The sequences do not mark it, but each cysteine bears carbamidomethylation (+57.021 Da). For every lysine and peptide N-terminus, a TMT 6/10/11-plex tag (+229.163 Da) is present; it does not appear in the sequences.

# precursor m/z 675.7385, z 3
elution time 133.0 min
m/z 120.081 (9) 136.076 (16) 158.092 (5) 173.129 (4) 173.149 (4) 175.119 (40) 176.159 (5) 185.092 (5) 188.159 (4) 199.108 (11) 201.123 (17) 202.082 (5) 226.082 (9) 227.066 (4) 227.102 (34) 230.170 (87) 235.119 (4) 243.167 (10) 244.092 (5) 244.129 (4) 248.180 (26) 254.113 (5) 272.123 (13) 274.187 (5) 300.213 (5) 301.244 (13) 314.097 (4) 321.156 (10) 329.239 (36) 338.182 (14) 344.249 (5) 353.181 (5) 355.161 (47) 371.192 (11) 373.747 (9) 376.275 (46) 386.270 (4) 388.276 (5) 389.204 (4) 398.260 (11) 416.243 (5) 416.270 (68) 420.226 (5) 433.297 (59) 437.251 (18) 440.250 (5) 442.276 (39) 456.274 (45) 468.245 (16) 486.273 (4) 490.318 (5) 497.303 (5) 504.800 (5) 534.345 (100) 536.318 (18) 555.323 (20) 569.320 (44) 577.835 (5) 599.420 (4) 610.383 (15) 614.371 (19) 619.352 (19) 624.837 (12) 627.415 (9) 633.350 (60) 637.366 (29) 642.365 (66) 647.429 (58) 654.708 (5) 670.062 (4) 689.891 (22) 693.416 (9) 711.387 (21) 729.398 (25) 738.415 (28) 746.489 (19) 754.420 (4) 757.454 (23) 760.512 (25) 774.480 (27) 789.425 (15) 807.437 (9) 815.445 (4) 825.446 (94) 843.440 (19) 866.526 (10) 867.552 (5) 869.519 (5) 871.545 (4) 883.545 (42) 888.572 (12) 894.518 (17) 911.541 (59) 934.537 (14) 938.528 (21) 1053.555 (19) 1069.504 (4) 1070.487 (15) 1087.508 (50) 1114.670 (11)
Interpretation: RQLFHPEQLITGK 70% / RQIFHPEQLITGK 25%
Leucine and isoleucine cannot be told apart here.
Labelled peaks for the leading candidate:
y1: 376.275
y2: 433.297
y3: 534.345
y4: 647.429
y5: 760.512
y6: 888.572
y8: 1114.670
b1: 386.270
b3: 627.415
b4: 774.480
b5: 911.541
b5^2+: 456.274
b6^2+: 504.800
b7^2+: 569.320
b8^2+: 633.350
b9^2+: 689.891
y2-NH3: 416.270
y6-NH3: 871.545
b2-NH3: 497.303
b3-NH3: 610.383
b4-NH3: 757.454
b5-NH3: 894.518
b8-NH3^2+: 624.837
a3: 599.420
a4: 746.489
a5: 883.545
p-NH3^3+: 670.062
internal-EQL-H2O: 353.181
internal-PEQ: 355.161
internal-EQL: 371.192
internal-PEQL: 468.245
immonium F: 120.081
intact tag: 230.170

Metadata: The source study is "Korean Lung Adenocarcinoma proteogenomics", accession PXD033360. Material from Homo sapiens was analysed. The sample: material: lung tissue; clinical group: never-smoker lung adenocarcinoma without EGFR or ALK alteration; extract: tryptic peptides, high-pH reversed-phase fraction, global proteome; fraction: 19. Digestion of the proteins employed trypsin. The instrument in this experiment was Q Exactive; ions were fragmented by HCD.